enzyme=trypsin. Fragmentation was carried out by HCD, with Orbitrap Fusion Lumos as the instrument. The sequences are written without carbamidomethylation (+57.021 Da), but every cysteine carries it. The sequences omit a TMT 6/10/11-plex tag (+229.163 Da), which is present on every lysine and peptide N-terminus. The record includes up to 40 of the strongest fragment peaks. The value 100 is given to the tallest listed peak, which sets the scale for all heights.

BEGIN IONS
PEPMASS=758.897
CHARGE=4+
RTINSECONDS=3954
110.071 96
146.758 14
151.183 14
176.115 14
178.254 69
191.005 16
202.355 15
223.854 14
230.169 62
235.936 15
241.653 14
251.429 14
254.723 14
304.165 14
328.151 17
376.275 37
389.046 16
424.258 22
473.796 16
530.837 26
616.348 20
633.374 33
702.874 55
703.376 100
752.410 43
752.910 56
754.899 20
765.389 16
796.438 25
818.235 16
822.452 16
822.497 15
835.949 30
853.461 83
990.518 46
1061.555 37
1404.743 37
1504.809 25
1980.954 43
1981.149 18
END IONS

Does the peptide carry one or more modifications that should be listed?
Modifications to report: none.

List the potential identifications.
1) KMEVIDDDVPSFHAHGYQEK (99%)

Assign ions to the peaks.
110.07	imm. H
230.17	cleaved tag
376.28	y1
424.26	b3²⁺
473.80	b4²⁺
616.35	y3-NH3
633.37	y3
702.87	b8²⁺
752.41	b9²⁺
752.91	b9²⁺ isotope
765.39	y11²⁺
796.44	y4
853.46	y5
990.52	y6
1061.56	y7
1404.74	b8

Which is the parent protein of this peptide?
Beta-crystallin B2 (CRYBB2, P02522, Bos taurus), residues 121 to 140.

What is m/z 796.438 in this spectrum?
Ion: y4. m/z: 796.438. Corresponds to the last 4 residues (YQEK), charge 1+.